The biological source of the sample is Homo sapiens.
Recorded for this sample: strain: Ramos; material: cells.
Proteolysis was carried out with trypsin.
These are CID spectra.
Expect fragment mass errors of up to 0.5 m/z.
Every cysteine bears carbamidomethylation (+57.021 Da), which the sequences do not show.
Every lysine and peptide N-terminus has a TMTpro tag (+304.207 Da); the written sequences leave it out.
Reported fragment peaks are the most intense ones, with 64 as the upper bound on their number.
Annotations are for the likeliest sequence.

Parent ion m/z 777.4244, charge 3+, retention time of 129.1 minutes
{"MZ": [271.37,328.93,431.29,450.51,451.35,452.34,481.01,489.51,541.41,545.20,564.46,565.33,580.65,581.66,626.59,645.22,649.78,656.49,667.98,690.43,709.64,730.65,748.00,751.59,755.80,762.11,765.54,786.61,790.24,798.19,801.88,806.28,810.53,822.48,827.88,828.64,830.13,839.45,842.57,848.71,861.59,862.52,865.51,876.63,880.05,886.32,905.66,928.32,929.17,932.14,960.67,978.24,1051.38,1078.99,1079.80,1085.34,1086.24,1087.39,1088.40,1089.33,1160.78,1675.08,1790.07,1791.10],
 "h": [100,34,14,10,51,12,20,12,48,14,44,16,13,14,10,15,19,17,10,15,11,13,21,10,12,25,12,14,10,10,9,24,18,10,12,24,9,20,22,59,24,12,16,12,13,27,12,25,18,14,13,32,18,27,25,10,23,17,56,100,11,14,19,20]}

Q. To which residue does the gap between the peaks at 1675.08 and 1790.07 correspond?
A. Observed difference: 114.99. Matching residue: aspartate (D). Residue mass: 115.03.

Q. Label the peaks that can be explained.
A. y4+ (541.41), y4++ (271.37), y5+ +D (656.49), y5++ (328.93), y18++ (978.24), b2+ +AL (489.51), b4+ +LQ (730.65), b5+ +M (861.59), b6+ +V (960.67), b6++ (481.01), b8+ +EA (1160.78), b10++ +AG (645.22), b14+ (1675.08), b15+ +D (1790.07), b18++ +PLR (1078.99), b5+ iso1 (862.52), b15+ iso1 (1791.10)

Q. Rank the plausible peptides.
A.
1. ALLQMVEAAGAAEDDPLRR | very high

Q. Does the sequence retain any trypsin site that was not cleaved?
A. 1 in total, after R18.

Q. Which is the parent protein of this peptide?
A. Anion exchange protein 2 (SLC4A2, P04920), residues 659 to 677.

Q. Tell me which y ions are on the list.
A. y4, y5 and y18.

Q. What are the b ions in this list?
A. b2, b4, b5, b6, b8, b10, b14, b15 and b18.